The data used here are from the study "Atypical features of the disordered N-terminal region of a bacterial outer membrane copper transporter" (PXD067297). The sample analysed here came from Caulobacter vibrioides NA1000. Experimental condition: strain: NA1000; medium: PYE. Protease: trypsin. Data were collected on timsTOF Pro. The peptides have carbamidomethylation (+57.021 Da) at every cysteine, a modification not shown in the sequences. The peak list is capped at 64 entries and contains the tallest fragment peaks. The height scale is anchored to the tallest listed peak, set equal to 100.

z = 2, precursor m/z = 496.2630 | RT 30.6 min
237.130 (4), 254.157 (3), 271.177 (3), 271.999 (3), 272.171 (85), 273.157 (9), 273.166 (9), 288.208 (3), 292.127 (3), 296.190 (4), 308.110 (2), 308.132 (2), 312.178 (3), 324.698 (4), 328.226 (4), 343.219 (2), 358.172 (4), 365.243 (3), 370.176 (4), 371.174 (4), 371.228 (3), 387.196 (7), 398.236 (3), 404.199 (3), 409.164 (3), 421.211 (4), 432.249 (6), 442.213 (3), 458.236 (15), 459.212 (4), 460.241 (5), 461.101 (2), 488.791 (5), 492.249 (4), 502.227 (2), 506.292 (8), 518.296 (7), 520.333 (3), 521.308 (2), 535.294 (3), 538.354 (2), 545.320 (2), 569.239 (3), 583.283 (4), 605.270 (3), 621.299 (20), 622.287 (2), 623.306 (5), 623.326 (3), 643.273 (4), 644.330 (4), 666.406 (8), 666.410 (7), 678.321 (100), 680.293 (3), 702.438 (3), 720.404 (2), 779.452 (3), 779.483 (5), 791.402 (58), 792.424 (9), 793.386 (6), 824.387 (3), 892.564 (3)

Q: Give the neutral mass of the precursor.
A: 990.511 Da [(m/z − 1.00728) × 2].

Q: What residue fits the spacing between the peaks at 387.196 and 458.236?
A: Delta = 71.040; match: alanine (A) (residue mass 71.037).

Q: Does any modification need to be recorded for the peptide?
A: No modifications to list.

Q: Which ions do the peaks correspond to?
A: 272.171 is y2; 387.196 is y3; 458.236 is y4; 621.299 is y5; 678.321 is y6; 791.402 is y7; 371.228 is b4; 370.176 is y3-NH3; 292.127 is int(GYA)

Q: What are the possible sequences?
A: SLLGYADPR (prob. 0.99)

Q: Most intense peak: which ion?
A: m/z 678.321, ion y6, the last 6 residues (GYADPR), charge 1+.

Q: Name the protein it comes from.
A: FtsB-related septum formation initiator (ftsB, A0A0H3C891), residues 82 to 90.

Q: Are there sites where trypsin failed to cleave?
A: No site was missed.